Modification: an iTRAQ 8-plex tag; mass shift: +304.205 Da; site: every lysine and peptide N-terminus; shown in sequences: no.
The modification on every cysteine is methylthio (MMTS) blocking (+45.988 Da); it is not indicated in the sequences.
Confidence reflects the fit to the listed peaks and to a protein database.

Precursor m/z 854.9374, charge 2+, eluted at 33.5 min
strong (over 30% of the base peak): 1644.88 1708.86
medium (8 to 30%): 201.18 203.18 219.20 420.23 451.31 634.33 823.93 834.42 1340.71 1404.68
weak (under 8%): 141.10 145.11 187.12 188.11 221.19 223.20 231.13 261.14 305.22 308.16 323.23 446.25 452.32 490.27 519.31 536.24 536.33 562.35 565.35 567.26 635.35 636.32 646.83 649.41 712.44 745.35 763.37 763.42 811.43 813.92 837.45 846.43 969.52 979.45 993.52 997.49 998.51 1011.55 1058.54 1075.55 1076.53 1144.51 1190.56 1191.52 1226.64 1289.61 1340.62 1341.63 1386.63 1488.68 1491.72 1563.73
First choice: DVDEAYM[Oxidation]NK
Confidence: 99%
Chemical formula: C59[13C]14H117N17[15N]2O25S | Share of listed intensity explained: 45% | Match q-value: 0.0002 | Protein match: Keratin, type II cytoskeletal 8 (KRT8, P05787) | Protein's organism: Homo sapiens | Measured neutral mass: 1707.860 Da | Order not fixed by the main ion series: N8-K9
Peak labels:
420.23 b1
519.31 b2
565.35 y2
634.33 b3
636.32 y8-H2O²⁺
763.37 b4
834.42 b5
846.43 precursor-NH3²⁺
979.45 b6-H2O
997.49 b6
1075.55 y6
1144.51 b7
1190.56 y7
1289.61 y8
1708.86 precursor

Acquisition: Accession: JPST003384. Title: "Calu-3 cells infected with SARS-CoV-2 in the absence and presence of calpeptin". The sample analysed here came from Homo sapiens. Conditions of this sample: strain: Calu-3; material: cells. Proteins were subjected to digestion with trypsin. Acquisition was done on TripleTOF 5600.